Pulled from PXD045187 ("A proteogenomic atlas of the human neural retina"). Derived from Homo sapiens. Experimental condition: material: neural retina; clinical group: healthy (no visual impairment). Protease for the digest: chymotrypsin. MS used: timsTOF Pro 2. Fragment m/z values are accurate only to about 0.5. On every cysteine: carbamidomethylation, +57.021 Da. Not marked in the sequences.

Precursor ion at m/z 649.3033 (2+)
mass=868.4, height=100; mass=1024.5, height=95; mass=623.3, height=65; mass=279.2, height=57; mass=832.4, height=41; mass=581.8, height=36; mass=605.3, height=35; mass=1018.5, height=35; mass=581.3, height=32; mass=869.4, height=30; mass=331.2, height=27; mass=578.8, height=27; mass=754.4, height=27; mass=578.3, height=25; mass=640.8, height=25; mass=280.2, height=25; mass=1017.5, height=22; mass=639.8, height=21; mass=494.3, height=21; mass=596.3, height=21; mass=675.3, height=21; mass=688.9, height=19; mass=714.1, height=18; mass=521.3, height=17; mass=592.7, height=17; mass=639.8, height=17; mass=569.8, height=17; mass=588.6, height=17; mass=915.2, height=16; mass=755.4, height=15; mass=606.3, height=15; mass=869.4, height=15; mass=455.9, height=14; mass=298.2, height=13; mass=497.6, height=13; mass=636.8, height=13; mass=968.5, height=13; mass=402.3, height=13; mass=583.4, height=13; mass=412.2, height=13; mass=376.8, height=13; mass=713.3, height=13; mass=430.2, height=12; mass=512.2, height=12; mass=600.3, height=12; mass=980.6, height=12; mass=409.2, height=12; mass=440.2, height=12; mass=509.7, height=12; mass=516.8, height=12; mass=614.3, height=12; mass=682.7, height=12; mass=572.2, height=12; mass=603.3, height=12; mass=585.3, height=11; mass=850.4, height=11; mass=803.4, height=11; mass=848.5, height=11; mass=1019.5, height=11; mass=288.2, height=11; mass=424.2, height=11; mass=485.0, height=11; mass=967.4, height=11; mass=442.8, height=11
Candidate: AAMGVNMETARF
Estimated probability: 99%
Modifications: none
Formula: C54H88N16O17S2
Calculated monoisotopic mass: 1296.5955 Da
Explained intensity: 35%
Bonds covered: 7 of 11
Order not shown by the fragments: T9-F12
Fragment annotation: 494.3 y4, 623.3 y5, 754.4 y6, 868.4 y7, 967.4 y8, 1024.5 y9, 578.3 y10^2, 331.2 b4, 430.2 b5, 675.3 b7, 850.4 y7-H2O, 412.2 b5-H2O, 402.3 a5, 755.4 y6+i, 869.4 y7+i